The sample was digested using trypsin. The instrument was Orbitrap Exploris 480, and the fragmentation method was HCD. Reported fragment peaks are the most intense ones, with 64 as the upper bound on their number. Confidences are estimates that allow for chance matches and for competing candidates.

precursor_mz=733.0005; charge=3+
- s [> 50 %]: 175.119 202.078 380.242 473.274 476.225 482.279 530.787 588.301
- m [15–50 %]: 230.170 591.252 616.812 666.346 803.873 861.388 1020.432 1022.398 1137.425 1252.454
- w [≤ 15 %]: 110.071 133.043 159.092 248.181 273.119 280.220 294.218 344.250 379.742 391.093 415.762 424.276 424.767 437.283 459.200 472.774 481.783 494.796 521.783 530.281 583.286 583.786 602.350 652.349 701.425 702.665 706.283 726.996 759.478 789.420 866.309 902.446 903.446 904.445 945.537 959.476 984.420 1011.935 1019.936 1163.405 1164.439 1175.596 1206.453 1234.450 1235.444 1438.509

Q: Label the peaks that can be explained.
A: [(175.119, "y1"), (476.225, "y3"), (591.252, "y4"), (706.283, "y5"), (866.309, "y6"), (1022.398, "y8"), (1137.425, "y9"), (1252.454, "y10"), (1438.509, "y12"), (294.218, "b1++"), (759.478, "b3"), (380.242, "b3++"), (415.762, "b4++"), (945.537, "b5"), (473.274, "b5++"), (530.787, "b6++"), (1175.596, "b7"), (588.301, "b7++"), (616.812, "b8++"), (666.346, "b9++"), (803.873, "b11++"), (861.388, "b12++"), (1011.935, "b14++"), (273.119, "y2-NH3"), (459.200, "y3-NH3"), (1234.450, "y10-H2O"), (521.783, "b6-H2O++"), (726.996, "precursor-H2O+++"), (391.093, "C[Carbamidomethyl]DD internal"), (133.043, "immonium C(cam)"), (159.092, "immonium W"), (230.170, "whole tag"), (1235.444, "y10-H2O isotope")]

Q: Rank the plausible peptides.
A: [TMT6plex]-K[TMT6plex]GDADN[Deamidated]DGVC[Carbamidomethyl]DDWDR, firm, 99%